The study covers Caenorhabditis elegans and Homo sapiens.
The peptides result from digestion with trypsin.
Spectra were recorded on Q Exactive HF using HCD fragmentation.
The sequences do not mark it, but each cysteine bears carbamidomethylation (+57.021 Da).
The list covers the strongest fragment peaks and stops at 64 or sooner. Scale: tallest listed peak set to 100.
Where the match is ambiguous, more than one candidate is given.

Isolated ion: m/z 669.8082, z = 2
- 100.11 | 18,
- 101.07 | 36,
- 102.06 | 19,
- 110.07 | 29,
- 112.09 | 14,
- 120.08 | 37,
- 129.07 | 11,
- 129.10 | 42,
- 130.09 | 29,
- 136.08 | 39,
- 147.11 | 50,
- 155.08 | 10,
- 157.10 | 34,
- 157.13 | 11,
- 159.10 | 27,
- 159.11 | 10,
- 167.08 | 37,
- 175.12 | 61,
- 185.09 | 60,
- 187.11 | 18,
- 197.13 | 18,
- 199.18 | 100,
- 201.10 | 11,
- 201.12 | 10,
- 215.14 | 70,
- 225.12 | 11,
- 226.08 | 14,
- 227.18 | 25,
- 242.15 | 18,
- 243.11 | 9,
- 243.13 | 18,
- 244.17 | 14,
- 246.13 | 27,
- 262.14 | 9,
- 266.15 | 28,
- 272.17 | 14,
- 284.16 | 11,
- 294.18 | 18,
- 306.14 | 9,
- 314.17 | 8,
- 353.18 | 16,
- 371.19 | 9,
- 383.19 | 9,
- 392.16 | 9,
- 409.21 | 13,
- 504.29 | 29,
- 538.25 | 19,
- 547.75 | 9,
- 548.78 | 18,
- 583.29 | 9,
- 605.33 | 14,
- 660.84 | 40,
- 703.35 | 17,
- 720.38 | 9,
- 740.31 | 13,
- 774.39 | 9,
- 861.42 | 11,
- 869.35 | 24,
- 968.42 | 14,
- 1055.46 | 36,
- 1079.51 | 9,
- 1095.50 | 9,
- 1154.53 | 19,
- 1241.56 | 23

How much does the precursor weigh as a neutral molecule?
Applying (m/z − 1.00728) × 2 yields 1337.602 Da.

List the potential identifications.
PSVSVESDEFDK
Conf.: almost certain

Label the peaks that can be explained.
185.09 → b2
147.11 → y1
129.10 → y1-H2O
120.08 → immonium F
167.08 → b2-H2O
1055.46 → y9
157.10 → a2
130.09 → y1-NH3
266.15 → b3-H2O
869.35 → y7
1241.56 → y11
102.06 → immonium E
538.25 → y4
1154.53 → y10
353.18 → b4-H2O
968.42 → y8
409.21 → y3
740.31 → y6
284.16 → b3
371.19 → b4
262.14 → y2